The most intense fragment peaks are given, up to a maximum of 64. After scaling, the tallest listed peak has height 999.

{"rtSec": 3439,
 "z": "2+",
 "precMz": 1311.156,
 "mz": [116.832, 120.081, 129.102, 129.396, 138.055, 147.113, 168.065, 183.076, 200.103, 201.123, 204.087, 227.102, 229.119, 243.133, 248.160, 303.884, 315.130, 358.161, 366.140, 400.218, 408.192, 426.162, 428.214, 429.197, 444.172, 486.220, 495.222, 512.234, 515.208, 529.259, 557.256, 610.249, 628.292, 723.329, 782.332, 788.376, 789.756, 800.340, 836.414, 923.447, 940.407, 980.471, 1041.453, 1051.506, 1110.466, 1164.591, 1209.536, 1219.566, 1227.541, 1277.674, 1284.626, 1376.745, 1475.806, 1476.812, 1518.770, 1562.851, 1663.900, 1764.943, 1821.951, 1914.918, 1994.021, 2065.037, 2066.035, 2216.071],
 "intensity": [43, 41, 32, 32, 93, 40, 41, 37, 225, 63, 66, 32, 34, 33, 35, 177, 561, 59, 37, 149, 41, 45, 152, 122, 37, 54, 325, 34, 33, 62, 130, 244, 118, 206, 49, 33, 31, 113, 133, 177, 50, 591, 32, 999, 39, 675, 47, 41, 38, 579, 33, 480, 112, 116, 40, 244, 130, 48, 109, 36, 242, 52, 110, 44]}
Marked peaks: y1-H2O (129.10); y1 (147.11); b2-NH3 (183.08); b2 (200.10); SL internal (201.12); DI internal (229.12); IE internal (243.13); y2 (248.16); b3 (315.13); DIE internal (358.16); a4 (400.22); y3 (408.19); b4 (428.21); DIEA internal (429.20); QDIE internal (486.22); y4 (495.22); a5 (529.26); b5 (557.26); y5 (610.25); b6 (628.29); y6 (723.33); b8-H2O (782.33); b8 (800.34); y7 (836.41); y8 (923.45); b10-H2O (940.41); y9 (980.47); b11-H2O (1041.45); y10 (1051.51); y11 (1164.59); b13-H2O (1227.54); y12 (1277.67); y13 (1376.75); y14 (1475.81); y14+i (1476.81); y15 (1562.85); y16 (1663.90); y17 (1764.94); y18 (1821.95); y20 (1994.02); y21 (2065.04); y21+i (2066.04)
Top candidate: AQDIEAGDGTTSVVIIAGSLLDSC(+57.02)TK 99%
Modifications: carbamidomethylation on C24
Chemical formula: C109H185N29O43S
Share of listed intensity explained: 88%
Bond coverage: 23 of 25
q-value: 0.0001
Protein match: T-complex protein 1 subunit delta (CCT4, P50991)
Organism: Homo sapiens
Order not shown by the fragments: A1-Q2, G7-D8

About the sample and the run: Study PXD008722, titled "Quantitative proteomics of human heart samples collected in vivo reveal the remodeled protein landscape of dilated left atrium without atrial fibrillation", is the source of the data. Taxonomy: Homo sapiens. Sample details: material: right atrium biopsy; clinical group: mitral valve regurgitation; fraction: 12. The peptides come from proteins digested with trypsin. Run on Q Exactive, fragmented with HCD.